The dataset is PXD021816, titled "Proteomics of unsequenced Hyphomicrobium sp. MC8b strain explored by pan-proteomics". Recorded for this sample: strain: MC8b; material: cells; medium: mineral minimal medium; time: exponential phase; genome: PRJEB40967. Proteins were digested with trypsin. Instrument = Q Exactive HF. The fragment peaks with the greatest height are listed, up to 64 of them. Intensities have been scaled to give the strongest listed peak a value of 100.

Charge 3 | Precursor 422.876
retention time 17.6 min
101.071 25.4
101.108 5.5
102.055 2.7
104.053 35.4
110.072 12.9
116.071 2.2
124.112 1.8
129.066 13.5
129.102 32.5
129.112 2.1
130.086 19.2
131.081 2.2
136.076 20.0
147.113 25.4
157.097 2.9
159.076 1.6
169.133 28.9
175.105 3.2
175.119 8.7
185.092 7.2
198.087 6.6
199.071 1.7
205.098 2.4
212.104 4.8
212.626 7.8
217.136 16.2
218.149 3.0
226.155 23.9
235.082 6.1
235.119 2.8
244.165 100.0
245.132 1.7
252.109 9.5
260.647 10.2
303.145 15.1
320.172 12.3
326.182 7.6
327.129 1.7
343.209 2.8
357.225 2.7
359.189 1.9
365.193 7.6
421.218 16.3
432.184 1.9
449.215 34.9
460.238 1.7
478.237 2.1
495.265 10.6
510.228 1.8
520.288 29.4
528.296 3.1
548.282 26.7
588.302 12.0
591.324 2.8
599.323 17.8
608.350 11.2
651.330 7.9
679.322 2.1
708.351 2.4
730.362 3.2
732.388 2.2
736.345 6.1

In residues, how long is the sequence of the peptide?
Residues: 11.

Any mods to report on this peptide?
No modification to report.

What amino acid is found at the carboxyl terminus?
Lysine, written K.

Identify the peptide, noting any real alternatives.
YREVMGATDPK, 99%

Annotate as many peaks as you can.
- 101.071: int. GA-CO
- 101.108: K immonium
- 102.055: E immonium
- 104.053: M immonium
- 129.066: int. GA
- 129.102: y1-H2O
- 129.112: R immonium
- 130.086: y1-NH3
- 136.076: Y immonium
- 147.113: y1
- 226.155: y2-H2O
- 244.165: y2
- 303.145: b2-NH3
- 320.172: b2
- 359.189: y3
- 421.218: a3
- 432.184: b3-NH3
- 449.215: b3
- 460.238: y4
- 520.288: a4
- 548.282: b4
- 588.302: y6
- 651.330: a5
- 679.322: b5
- 708.351: a6
- 736.345: b6

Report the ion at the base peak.
m/z 244.165: y2, the last 2 residues (PK), charge 1+.

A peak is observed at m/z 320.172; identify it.
For m/z 320.172, the assignment is b2: the first 2 residues (YR), charge 1+.

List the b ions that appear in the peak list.
b2, b3, b4, b5 and b6.

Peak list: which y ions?
y1, y2, y3, y4 and y6.